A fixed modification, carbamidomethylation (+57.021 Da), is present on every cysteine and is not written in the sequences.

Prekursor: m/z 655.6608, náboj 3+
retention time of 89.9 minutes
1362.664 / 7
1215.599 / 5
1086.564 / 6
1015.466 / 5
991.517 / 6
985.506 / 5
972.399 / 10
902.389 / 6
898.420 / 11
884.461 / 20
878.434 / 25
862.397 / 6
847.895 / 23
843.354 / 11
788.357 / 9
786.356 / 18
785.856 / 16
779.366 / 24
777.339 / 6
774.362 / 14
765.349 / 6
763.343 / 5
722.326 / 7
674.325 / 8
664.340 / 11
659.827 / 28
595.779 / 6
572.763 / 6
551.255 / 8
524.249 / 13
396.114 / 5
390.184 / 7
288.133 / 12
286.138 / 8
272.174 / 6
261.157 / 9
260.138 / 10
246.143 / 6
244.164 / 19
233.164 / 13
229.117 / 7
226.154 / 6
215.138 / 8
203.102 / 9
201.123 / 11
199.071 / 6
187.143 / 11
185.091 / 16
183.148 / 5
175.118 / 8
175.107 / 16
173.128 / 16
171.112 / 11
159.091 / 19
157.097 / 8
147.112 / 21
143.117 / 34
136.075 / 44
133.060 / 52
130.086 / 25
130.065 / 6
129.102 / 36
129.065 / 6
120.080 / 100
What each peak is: Imm-F 120.080, y1-H2O 129.102, y1-NH3 130.086, y1 147.112, Imm-W 159.091, a2 175.107, b2-H2O 185.091, b2 203.102, y2 261.157, b3-H2O 286.138, y5 674.325, y7 884.461, y8 985.506, y9 1086.564, y10 1215.599, y11 1362.664
Assignment: TTTWLFETTPIHEFNK (0.99)
PTMs: none
Theoretical neutral mass: 1963.9680 Da
Precursor error: -3.8 ppm
Matched intensity: 34%
Cleavages seen: 9 of 15
Source protein: Xin actin-binding repeat-containing protein 2 (Xirp2, Q4U4S6)
Location: 1295-1310
Species: Mus musculus
Measured neutral mass: 1963.961 Da
Order not fixed by the main ion series: T3-L5, P10-I11, H12-F14

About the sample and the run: The sample was taken from Mus musculus. Sample conditions: strain: C57BL/6J; material: quadriceps muscle; extract: multiplexed kinase inhibitor bead enrichment. Protein cleavage by trypsin. Spectra were acquired by HCD fragmentation; the instrument was Q Exactive HF.